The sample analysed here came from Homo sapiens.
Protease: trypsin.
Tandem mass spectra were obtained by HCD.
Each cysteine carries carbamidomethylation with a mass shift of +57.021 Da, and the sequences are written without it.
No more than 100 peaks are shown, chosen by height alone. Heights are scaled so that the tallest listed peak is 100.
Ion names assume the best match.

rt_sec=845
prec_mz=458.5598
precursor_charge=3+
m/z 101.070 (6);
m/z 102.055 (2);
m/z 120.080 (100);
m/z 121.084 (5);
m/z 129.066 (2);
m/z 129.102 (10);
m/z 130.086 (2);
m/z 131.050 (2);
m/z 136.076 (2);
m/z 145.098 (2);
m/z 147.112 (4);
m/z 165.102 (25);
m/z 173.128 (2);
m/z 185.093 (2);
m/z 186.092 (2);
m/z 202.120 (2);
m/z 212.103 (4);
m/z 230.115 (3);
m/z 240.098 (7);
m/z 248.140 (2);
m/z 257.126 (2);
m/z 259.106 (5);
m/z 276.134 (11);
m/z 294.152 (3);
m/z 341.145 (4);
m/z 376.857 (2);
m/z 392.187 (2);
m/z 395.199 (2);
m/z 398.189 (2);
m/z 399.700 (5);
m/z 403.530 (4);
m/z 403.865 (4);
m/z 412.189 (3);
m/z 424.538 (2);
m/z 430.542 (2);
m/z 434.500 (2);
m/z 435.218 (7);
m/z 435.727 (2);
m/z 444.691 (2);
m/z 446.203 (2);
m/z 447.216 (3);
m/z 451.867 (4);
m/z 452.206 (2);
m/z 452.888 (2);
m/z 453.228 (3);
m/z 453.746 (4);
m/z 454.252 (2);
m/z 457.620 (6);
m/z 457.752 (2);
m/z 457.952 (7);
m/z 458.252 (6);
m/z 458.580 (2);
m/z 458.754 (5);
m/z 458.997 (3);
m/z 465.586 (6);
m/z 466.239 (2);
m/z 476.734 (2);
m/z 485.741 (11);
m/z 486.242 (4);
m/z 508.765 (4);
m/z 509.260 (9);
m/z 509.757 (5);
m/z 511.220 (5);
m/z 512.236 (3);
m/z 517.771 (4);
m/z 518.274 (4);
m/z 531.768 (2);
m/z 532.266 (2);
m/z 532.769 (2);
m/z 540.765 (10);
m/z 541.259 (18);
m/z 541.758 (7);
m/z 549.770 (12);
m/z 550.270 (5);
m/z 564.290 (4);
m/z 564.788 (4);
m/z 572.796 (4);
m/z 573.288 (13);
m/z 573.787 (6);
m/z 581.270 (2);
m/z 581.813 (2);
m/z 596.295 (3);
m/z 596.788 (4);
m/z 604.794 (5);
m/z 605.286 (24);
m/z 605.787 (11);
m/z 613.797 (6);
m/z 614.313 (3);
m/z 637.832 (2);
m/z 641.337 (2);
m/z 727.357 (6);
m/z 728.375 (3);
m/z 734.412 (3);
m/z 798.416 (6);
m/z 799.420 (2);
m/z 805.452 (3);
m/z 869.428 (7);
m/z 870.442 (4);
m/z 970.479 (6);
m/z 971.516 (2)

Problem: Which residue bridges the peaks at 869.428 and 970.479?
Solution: The interval measures 101.051 and matches threonine (T), residue mass 101.048.

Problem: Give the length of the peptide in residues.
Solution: The peptide is 11 residues long.

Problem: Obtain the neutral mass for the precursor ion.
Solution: Taking the proton mass 1.00728 off the m/z and then multiplying by 3 gives 1372.658 Da.

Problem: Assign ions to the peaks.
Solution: {"147.112": "y1 +K", "564.290": "y4 +RNM[+15.9949]", "727.357": "y5 +Y", "399.700": "y6(2+) +A", "869.428": "y7 +A", "435.218": "y7(2+)", "970.479": "y8 +T", "485.741": "y8(2+)", "549.770": "y9(2+) +Q", "613.797": "y10(2+) +Q", "276.134": "b2 +FQ", "540.765": "b9(2+)", "129.102": "y1-H2O", "130.086": "y1-NH3", "453.746": "y8-CH4SO(2+)", "476.734": "y8-H2O(2+)", "517.771": "y9-CH4SO(2+)", "541.259": "y9-NH3(2+)", "604.794": "y10-H2O(2+)", "259.106": "b2-NH3", "248.140": "a2", "452.888": "p-NH3(3+)", "202.120": "int QT-CO", "212.103": "int QT-H2O", "230.115": "int QT", "257.126": "int QQ", "101.070": "immonium Q", "120.080": "immonium F", "136.076": "immonium Y", "121.084": "immonium F M+1", "454.252": "y8-CH4SO(2+) M+1", "486.242": "y8(2+) M+1", "518.274": "y9-CH4SO(2+) M+1", "541.758": "y9-NH3(2+) M+1", "550.270": "y9(2+) M+1"}

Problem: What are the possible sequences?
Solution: FQQTAAYRNM[+15.9949]K
P(correct): 0.99

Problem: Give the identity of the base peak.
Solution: That peak, m/z 120.080, is immonium F: the immonium ion of phenylalanine.

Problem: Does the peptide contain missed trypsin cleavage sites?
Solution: The number of missed sites is 1: after R8.

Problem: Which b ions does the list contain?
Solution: b2 and b9.

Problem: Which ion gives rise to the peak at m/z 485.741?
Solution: Peak at m/z 485.741, assigned y8(2+): the last 8 residues (TAAYRNMK), charge 2+.